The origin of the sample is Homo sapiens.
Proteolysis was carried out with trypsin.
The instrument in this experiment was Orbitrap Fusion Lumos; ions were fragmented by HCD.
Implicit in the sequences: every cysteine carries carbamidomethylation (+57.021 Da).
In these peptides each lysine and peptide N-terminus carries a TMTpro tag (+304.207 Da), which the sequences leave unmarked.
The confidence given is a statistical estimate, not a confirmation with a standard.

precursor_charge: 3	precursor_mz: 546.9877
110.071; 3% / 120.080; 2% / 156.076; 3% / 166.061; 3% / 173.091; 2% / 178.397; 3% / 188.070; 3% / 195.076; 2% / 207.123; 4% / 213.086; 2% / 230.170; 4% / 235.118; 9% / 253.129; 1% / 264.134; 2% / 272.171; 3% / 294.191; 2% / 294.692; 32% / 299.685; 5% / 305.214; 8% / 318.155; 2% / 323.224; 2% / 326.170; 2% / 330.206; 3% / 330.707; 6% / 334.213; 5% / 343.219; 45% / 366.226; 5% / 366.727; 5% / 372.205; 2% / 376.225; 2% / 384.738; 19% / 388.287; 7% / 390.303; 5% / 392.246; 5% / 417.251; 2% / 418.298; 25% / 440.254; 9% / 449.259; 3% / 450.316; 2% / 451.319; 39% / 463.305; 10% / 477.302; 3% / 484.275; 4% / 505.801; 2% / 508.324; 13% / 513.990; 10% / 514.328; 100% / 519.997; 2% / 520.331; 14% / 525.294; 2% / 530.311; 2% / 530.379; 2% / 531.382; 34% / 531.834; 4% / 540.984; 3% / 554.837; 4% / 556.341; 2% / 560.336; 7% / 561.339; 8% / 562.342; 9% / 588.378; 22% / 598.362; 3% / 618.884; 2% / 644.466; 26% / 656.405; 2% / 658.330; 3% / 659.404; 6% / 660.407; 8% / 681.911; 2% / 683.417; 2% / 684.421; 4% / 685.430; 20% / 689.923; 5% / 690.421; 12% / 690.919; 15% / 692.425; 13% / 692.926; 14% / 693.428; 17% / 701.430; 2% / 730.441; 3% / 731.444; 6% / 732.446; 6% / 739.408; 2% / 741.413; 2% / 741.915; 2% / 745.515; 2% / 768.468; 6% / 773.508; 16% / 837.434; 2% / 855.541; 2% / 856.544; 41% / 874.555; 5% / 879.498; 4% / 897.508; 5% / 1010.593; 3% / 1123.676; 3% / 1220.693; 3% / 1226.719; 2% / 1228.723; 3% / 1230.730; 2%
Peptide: IIIET[Phospho]PHK
Confidence: very high
Elemental formula: C60[13C]14H126N13[15N]4O21P; Monoisotopic mass: 1637.9403 Da; Error: +0.6 ppm; Cleavages seen: 7 of 7; Protein match: G1/S-specific cyclin-E2 (CCNE2, O96020); Position in protein: 70-77; Taxon: Homo sapiens; Neutral mass: 1637.941 Da; Cleavage: one end was not made by the enzyme; Order taken from the database: none
Interpreted peaks: 451.32 = y(1)+, 588.38 = y(2)+, 294.69 = y(2)++, 685.43 = y(3)+, 343.22 = y(3)++, 418.30 = b(1)+, 531.38 = b(2)+, 644.47 = b(3)+, 773.51 = b(4)+, 768.47 = y(4)-H3PO4+, 384.74 = y(4)-H3PO4++, 897.51 = y(5)-H3PO4+, 449.26 = y(5)-H3PO4++, 1010.59 = y(6)-H3PO4+, 505.80 = y(6)-H3PO4++, 1123.68 = y(7)-H3PO4+, 562.34 = y(7)-H3PO4++, 856.54 = b(5)-H3PO4+, 390.30 = a(1)+, 745.52 = a(4)+, 514.33 = prec-H3PO4+++, 540.98 = prec-H2O+++, 207.12 = int. PH-CO, 235.12 = int. PH, 110.07 = immonium H, 305.21 = cleaved tag